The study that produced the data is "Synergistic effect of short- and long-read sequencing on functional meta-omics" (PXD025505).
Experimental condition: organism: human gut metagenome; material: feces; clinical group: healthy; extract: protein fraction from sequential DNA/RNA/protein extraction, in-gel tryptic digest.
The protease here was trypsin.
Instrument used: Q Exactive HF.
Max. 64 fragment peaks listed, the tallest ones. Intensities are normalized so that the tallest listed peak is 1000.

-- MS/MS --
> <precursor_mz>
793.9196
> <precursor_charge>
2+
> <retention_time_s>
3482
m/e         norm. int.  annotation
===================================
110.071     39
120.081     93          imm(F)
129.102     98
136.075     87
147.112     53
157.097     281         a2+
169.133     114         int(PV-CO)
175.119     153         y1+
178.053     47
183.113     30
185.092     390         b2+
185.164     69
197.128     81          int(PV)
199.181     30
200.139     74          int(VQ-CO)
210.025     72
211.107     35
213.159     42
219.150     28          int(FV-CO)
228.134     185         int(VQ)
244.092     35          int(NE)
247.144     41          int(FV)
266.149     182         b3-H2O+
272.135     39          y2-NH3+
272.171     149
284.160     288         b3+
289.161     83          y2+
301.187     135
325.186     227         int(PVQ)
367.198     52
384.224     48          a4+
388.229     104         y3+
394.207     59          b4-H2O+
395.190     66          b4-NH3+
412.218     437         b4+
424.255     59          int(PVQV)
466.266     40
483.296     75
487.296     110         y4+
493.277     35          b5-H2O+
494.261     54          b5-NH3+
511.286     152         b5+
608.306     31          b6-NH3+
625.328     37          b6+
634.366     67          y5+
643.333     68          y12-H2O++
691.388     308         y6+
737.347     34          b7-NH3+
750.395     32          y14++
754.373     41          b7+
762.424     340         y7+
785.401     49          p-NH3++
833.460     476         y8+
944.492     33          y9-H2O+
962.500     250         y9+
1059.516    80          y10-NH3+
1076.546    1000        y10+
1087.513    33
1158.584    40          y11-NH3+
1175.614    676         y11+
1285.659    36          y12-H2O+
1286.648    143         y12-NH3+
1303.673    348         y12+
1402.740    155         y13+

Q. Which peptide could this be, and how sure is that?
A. SPVQVNEAAGFVVNR
P(correct): 99%
Other possibilities: -